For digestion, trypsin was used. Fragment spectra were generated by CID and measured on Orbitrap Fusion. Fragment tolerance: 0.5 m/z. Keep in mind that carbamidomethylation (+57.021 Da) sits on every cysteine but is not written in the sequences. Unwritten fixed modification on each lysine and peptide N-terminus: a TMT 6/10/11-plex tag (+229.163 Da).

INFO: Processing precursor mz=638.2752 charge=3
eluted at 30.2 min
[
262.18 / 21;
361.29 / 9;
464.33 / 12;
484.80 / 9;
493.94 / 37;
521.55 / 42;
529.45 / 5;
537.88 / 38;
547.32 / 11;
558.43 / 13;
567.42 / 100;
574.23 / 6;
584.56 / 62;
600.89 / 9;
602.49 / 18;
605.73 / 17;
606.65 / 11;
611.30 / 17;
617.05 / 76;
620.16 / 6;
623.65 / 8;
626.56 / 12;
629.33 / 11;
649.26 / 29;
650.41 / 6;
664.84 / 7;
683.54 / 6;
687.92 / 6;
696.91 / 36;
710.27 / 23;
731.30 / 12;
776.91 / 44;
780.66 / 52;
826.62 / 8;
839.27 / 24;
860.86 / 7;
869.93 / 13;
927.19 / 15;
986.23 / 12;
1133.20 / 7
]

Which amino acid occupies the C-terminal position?
It is arginine (R).

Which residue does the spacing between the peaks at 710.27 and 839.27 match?
The gap comes to 129.00. The residue that fits is glutamate (E), residue mass 129.04.

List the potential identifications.
ETSYEM(+15.99)M(+15.99)MQCVSR (confidence 98%)

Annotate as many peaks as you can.
ion	m/z
y2	262.18
y3	361.29
y7^2	464.33
b6-18^2	484.80
b6^2	493.94
y4	521.55
y8^2	537.88
b3	547.32
b7-18^2	558.43
b7^2	567.42
y9^2	602.49
b8-18^2	623.65
y5	649.26
y5 13C	650.41
y10^2	683.54
b9-18^2	687.92
b9^2	696.91
b4	710.27
b10^2	776.91
b11^2	826.62
b5	839.27
b12-18^2	860.86
b12^2	869.93
y7	927.19
b6	986.23
b7	1133.20

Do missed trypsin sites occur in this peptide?
The peptide contains none.